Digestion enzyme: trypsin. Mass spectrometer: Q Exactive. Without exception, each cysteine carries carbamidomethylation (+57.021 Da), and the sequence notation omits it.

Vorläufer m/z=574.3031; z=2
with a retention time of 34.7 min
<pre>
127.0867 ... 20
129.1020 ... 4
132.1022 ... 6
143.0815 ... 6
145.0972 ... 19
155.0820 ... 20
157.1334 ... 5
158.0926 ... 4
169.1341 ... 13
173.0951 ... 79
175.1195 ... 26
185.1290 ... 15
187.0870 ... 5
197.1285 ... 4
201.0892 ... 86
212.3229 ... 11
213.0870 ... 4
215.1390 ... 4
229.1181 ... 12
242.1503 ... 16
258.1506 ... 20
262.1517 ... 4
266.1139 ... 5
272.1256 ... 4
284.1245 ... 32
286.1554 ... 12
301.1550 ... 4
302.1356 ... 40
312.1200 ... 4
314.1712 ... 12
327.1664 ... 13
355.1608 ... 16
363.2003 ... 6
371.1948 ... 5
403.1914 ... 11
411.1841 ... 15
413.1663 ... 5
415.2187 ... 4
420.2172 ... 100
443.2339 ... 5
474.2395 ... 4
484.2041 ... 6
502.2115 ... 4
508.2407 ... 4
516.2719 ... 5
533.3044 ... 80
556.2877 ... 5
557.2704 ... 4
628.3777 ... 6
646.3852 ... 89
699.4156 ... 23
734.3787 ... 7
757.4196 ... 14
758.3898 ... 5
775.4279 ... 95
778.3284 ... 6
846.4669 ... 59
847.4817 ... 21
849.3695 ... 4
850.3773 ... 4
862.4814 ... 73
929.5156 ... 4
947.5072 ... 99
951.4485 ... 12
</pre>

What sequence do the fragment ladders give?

Converting the precursor at m/z 574.3031 (2+) to neutral mass gives 1146.592 Da.

y series from the C-terminal end, starting value H2O + H+ (19.018):
y1 175.1195: +156.1017 = R
y2 262.1517: +87.0322 = S
y3 363.2003: +101.0486 = T
y4 420.2172: +57.0169 = G
y5 533.3044: +113.0872 = L/I
y6 646.3852: +113.0808 = L/I
y7 775.4279: +129.0427 = E
y8 846.4669: +71.0390 = A
y9 947.5072: +101.0403 = T
Last y ion to whole peptide (MH+): 200.09 = possibly A + E (order not shown)

b ladder, starting at 1.007 for a proton, read from the N-terminus:
b2 201.0892: +200.0819 = possibly A + E (order not shown)
b3 302.1356: +101.0464 = T
b5 502.2115: +200.0759 = possibly A + E (order not shown)

Partial sequence: [200.0819]TAELLGTSR. Read L as L or I.

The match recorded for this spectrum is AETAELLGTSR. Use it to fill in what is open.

The gap of 200.0819 is AE, calculated 200.080.
Total: 1146.588 Da calculated, 1146.592 Da from the precursor.

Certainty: 99%
Explained peaks:
y1-NH3: 158.0926
a2: 173.0951
y1: 175.1195
b2: 201.0892
y5-H2O^2: 258.1506
y2: 262.1517
b3-H2O: 284.1245
b3: 302.1356
int AEL: 314.1712
b4-H2O: 355.1608
y3: 363.2003
y4-NH3: 403.1914
y8-NH3^2: 415.2187
y4: 420.2172
b5-H2O: 484.2041
b5: 502.2115
y5-NH3: 516.2719
y5: 533.3044
y6-H2O: 628.3777
y6: 646.3852
y7-H2O: 757.4196
y7-NH3: 758.3898
y7: 775.4279
y8: 846.4669
y9-H2O: 929.5156
y9: 947.5072